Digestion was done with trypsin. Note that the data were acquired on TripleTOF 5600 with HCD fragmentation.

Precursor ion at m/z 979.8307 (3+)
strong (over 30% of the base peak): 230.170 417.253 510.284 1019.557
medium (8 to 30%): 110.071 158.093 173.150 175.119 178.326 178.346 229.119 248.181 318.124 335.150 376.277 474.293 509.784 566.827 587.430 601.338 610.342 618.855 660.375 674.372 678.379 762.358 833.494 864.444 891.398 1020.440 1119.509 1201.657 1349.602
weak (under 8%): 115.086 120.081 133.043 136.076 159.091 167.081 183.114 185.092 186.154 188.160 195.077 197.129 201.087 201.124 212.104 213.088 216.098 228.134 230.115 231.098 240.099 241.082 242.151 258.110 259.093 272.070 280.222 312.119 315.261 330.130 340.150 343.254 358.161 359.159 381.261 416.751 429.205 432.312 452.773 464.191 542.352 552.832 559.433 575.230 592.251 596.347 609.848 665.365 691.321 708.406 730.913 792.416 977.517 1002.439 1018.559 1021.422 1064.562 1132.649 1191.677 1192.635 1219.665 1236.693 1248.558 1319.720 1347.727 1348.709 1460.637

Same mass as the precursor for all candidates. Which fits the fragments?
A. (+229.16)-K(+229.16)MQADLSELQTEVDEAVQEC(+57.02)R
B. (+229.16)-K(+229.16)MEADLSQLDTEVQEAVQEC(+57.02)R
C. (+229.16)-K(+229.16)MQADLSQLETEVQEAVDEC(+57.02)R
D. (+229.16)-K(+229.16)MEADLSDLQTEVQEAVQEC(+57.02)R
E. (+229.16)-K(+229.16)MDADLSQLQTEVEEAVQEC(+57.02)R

E
Matched b and y ions stand at 8 for A, 8 for B, 4 for C, 9 for D and 24 for E.

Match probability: 0.99
Peak identities: imm. C(cam) 133.04, y1-NH3 158.09, y1 175.12, int. LS-H2O 183.11, int. EA 201.09, int. LS 201.12, int. QT-H2O 212.10, int. TE-H2O 213.09, int. SQ 216.10, int. VQ 228.13, int. DL 229.12, int. QT 230.12, tag ion 230.17, int. TE 231.10, int. QE-H2O 240.10, int. EE-H2O 241.08, int. QL 242.15, int. QE 258.11, int. EE 259.09, int. EEA-H2O 312.12, y2-NH3 318.12, int. EEA 330.13, y2 335.15, int. EVE-H2O 340.15, int. EVE 358.16, int. QTE 359.16, b3++ 417.25, b4++ 452.77, y3 464.19, b5++ 510.28, a1 559.43, b6++ 566.83, y4-NH3 575.23, b1 587.43, y4 592.25, b7-H2O++ 601.34, b7++ 610.34, b8-H2O++ 665.37, b8++ 674.37, y5 691.32, b9++ 730.91, y6 762.36, b3 833.49, y7 891.40, y8-H2O 1002.44, b5 1019.56, y8 1020.44, y9 1119.51, b6 1132.65, a7 1191.68, b7-H2O 1201.66, b7 1219.67, y10 1248.56, b8 1347.73, y11 1349.60, y12-NH3 1460.64